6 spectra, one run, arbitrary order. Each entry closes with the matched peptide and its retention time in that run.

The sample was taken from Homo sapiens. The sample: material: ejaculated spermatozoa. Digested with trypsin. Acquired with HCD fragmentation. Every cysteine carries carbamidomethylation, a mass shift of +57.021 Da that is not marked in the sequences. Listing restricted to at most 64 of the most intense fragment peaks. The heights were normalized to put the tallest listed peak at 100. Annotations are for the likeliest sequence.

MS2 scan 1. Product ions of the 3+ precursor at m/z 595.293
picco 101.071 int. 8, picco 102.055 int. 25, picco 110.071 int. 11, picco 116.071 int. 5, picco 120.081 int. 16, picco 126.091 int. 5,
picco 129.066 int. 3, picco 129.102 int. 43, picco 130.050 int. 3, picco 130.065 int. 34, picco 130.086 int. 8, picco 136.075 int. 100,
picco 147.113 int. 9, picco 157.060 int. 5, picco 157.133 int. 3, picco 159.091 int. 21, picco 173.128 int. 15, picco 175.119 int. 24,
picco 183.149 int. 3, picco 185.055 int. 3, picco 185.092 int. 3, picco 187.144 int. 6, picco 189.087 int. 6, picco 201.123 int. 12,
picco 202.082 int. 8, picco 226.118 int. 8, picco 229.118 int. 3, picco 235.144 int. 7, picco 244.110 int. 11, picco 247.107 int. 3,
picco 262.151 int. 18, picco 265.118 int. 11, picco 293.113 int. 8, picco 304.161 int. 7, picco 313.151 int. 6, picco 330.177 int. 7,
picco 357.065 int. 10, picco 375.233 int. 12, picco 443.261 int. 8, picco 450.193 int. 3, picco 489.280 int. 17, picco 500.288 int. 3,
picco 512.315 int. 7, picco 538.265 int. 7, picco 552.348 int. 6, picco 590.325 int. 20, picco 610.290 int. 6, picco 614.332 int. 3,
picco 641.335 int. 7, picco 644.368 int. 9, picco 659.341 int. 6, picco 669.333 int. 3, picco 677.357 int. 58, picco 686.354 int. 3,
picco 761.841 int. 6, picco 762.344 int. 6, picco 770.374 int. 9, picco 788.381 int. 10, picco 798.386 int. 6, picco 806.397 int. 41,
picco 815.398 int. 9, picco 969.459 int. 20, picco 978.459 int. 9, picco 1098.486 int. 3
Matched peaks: 175.119 [y1]; 262.151 [y2]; 375.233 [y3]; 489.280 [y4]; 590.325 [y5]; 677.357 [y6]; 806.397 [y7]; 969.459 [y8]; 1098.486 [y9]; 202.082 [b2]; 330.177 [b3]; 443.261 [b4]; 500.288 [b5]; 686.354 [b6]; 815.398 [b7]; 978.459 [b8]; 659.341 [y6-18]; 788.381 [y7-18]; 185.055 [b2-17]; 313.151 [b3-17]; 669.333 [b6-17]; 798.386 [b7-17]; 173.128 [internal IS-28]; 189.087 [internal ST]; 201.123 [internal IS]; 244.110 [internal GW]; 265.118 [internal EY-28]; 293.113 [internal EY]; 102.055 [imm E]; 136.075 [imm Y]; 159.091 [imm W]
Putative IDs:
* SNKIGWEYESTNISR (99%)
tR = 42.2 min

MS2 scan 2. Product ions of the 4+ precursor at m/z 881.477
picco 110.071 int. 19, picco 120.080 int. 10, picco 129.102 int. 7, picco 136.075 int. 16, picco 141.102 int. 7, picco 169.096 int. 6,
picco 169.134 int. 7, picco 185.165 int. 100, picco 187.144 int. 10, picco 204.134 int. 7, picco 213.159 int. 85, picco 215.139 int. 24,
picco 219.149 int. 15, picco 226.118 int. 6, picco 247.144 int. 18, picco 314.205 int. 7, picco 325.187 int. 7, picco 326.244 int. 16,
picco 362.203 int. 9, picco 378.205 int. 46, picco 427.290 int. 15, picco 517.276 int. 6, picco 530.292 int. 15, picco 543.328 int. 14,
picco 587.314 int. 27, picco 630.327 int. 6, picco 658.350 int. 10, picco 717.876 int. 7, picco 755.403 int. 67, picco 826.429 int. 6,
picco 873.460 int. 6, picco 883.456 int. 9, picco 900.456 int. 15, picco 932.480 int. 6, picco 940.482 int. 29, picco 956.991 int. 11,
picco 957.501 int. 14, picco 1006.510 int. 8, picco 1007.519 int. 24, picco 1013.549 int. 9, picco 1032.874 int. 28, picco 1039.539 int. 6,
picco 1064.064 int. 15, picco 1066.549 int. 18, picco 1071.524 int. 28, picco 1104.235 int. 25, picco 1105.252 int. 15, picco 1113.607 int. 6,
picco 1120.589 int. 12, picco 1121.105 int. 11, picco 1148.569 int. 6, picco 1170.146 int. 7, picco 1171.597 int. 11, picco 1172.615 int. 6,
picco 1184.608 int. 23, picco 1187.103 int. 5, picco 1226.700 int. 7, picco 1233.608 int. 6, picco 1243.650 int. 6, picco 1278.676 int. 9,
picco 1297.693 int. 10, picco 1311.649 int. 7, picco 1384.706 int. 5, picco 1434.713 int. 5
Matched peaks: 204.134 [y2]; 362.203 [y4]; 530.292 [y6]; 587.314 [y7]; 658.350 [y8]; 755.403 [y9]; 378.205 [y9^2+]; 826.429 [y10]; 883.456 [y11]; 940.482 [y12]; 1071.524 [y13]; 1184.608 [y14]; 1297.693 [y15]; 717.876 [y16^2+]; 932.480 [y20^2+]; 1032.874 [y30^3+]; 1066.549 [y31^3+]; 1104.235 [y32^3+]; 213.159 [b2]; 326.244 [b3]; 427.290 [b4]; 1113.607 [b19^2+]; 1170.146 [b20^2+]; 129.102 [y1-18]; 873.460 [y19-17^2+]; 1384.706 [y27-17^2+]; 1434.713 [y28-18^2+]; 185.165 [a2]; 141.102 [internal AP-28]; 169.096 [internal AP]; 187.144 [internal IT-28]; 215.139 [internal IT]; 226.118 [internal GAP]; 314.205 [internal VIT]; 110.071 [imm H]; 136.075 [imm Y]
Putative IDs:
* LVITPLTDRCYITLTQSLHLIMGGAPAGPAGTGK (99%)
tR = 76.6 min

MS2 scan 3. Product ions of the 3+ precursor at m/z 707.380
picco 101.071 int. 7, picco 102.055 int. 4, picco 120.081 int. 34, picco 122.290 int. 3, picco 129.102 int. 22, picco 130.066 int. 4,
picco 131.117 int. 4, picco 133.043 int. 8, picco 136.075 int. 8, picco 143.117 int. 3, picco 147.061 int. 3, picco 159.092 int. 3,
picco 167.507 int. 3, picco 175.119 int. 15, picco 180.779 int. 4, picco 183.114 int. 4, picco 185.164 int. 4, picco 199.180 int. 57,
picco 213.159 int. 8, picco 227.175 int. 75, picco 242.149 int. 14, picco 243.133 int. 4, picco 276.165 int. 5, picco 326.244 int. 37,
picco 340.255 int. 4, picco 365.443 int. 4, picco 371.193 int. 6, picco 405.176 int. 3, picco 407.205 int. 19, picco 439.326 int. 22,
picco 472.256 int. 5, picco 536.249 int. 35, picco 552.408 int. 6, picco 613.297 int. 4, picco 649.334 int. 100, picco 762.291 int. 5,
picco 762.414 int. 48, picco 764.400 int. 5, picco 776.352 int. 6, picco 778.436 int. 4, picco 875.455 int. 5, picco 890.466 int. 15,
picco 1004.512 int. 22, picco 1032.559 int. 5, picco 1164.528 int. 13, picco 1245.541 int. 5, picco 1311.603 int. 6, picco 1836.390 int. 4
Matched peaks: 175.119 [y1]; 276.165 [y2]; 407.205 [y3]; 536.249 [y4]; 649.334 [y5]; 762.414 [y6]; 890.466 [y7]; 1004.512 [y8]; 1164.528 [y9]; 1311.603 [y10]; 227.175 [b2]; 326.244 [b3]; 439.326 [b4]; 552.408 [b5]; 776.352 [y12-17^2+]; 199.180 [a2]; 185.164 [internal IV-28]; 213.159 [internal IV]; 242.149 [internal LQ]; 243.133 [internal IE]; 371.193 [internal LQE]; 405.176 [internal QEF]; 101.071 [imm Q]; 102.055 [imm E]; 120.081 [imm F]; 133.043 [imm C(cam)]
Putative IDs:
* IIVILQEFCNQIIEMTR (99%)
tR = 84.1 min

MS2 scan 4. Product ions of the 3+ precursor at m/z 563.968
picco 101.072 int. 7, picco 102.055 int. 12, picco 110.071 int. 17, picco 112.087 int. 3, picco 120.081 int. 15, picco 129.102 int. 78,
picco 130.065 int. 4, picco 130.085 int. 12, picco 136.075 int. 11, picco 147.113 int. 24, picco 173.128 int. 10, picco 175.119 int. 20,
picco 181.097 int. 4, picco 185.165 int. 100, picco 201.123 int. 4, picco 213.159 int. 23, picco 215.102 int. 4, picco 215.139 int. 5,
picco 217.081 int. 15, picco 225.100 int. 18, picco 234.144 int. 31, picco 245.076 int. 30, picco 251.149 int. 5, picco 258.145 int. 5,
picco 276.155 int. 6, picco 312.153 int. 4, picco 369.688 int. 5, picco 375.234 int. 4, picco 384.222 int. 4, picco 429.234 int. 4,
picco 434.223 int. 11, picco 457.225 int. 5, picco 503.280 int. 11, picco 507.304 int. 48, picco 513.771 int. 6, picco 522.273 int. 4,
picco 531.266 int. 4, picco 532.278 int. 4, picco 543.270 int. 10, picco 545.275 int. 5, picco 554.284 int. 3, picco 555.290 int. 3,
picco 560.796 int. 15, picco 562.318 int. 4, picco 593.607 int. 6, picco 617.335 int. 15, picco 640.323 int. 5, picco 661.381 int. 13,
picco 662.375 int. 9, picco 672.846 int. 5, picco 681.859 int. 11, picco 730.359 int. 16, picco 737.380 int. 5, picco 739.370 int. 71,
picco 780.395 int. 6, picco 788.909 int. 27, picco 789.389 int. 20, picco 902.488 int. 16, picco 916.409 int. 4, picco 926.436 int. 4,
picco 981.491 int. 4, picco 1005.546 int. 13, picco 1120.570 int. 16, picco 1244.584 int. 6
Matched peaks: 147.113 [y1]; 234.144 [y2]; 434.223 [y4]; 562.318 [y5]; 661.381 [y6]; 1005.546 [y9]; 503.280 [y9^2+]; 1120.570 [y10]; 560.796 [y10^2+]; 617.335 [y11^2+]; 681.859 [y12^2+]; 739.370 [y13^2+]; 788.909 [y14^2+]; 213.159 [b2]; 457.225 [b4]; 129.102 [y1-18]; 130.085 [y1-17]; 672.846 [y12-18^2+]; 730.359 [y13-18^2+]; 780.395 [y14-17^2+]; 185.165 [a2]; 429.234 [a4]; 215.102 [internal VD]; 217.081 [internal SE]; 245.076 [internal DE]; 258.145 [internal EK]; 102.055 [imm E]
Putative IDs:
* IVDEIDSEKVKAESK (99%)
tR = 22.7 min

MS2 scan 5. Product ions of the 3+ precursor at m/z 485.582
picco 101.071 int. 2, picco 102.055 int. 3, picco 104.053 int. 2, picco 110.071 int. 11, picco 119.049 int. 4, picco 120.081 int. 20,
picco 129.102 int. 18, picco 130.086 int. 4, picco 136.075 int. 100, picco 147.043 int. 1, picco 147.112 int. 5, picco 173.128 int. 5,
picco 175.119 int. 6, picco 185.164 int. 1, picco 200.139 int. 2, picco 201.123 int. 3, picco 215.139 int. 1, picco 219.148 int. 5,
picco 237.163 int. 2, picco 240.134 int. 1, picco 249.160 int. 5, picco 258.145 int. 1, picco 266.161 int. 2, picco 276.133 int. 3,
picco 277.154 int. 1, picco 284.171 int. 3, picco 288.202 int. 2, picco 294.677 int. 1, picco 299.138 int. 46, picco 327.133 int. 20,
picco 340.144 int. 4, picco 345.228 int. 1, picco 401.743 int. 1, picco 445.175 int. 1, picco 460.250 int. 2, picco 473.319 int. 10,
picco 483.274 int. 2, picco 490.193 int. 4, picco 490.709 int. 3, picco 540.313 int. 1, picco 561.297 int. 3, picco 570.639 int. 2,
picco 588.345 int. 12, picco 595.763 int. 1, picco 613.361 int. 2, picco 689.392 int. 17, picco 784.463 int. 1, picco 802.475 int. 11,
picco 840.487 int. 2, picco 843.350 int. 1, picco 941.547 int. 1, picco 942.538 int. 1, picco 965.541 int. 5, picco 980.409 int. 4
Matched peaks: 147.112 [y1]; 473.319 [y4]; 237.163 [y4^2+]; 588.345 [y5]; 294.677 [y5^2+]; 689.392 [y6]; 802.475 [y7]; 401.743 [y7^2+]; 965.541 [y8]; 483.274 [y8^2+]; 327.133 [b2]; 490.193 [b3]; 129.102 [y1-18]; 130.086 [y1-17]; 200.139 [y3-17^2+]; 784.463 [y7-18]; 299.138 [a2]; 215.139 [internal LT]; 249.160 [internal YL-28]; 277.154 [internal YL]; 136.075 [imm Y]
Putative IDs:
* YYYYLTN[+0.9840]GIRK (99%)
tR = 45.7 min

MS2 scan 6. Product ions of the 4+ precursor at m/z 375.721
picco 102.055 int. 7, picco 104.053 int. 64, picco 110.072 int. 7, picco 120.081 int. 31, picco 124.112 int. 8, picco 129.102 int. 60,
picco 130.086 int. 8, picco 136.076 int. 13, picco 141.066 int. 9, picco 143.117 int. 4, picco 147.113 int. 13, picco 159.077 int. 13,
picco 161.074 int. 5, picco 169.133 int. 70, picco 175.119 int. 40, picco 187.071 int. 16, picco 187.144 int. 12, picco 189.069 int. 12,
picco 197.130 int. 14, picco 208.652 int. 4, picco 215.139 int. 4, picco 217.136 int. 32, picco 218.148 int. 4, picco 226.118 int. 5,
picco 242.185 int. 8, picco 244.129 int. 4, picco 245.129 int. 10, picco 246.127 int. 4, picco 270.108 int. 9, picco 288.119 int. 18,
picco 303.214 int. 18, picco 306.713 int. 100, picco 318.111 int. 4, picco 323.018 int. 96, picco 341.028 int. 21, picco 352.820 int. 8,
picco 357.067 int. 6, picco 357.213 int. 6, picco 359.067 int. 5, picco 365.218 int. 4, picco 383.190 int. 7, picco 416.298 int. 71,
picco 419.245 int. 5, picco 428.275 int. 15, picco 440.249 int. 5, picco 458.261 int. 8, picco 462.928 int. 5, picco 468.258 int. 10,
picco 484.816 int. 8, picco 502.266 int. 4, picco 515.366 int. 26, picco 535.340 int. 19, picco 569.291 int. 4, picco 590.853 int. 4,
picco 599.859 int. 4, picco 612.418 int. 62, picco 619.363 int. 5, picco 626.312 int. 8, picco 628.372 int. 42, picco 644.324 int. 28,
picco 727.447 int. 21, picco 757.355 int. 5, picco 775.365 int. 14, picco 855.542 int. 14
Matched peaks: 175.119 [y1]; 303.214 [y2]; 416.298 [y3]; 208.652 [y3^2+]; 515.366 [y4]; 612.418 [y5]; 306.713 [y5^2+]; 727.447 [y6]; 855.542 [y7]; 428.275 [y7^2+]; 484.816 [y8^2+]; 535.340 [y9^2+]; 599.859 [y10^2+]; 628.372 [y11^2+]; 419.245 [y11^3+]; 462.928 [y12^3+]; 245.129 [b2]; 590.853 [y10-18^2+]; 619.363 [y11-18^2+]; 217.136 [a2]; 159.077 [internal GE-28]; 161.074 [internal MG-28]; 169.133 [internal PV-28]; 187.071 [internal GE]; 187.144 [internal TL-28]; 189.069 [internal MG]; 197.130 [internal PV]; 215.139 [internal TL]; 242.185 [internal LK]; 244.129 [internal KD]; 270.108 [internal GET-18]; 288.119 [internal GET]; 318.111 [internal MGE]; 357.213 [internal LKD]; 440.249 [internal KDPV]; 458.261 [internal TLKD]; 102.055 [imm E]; 104.053 [imm M]
Putative IDs:
* IMGETLKDPVIKR (99%)
tR = 36.2 min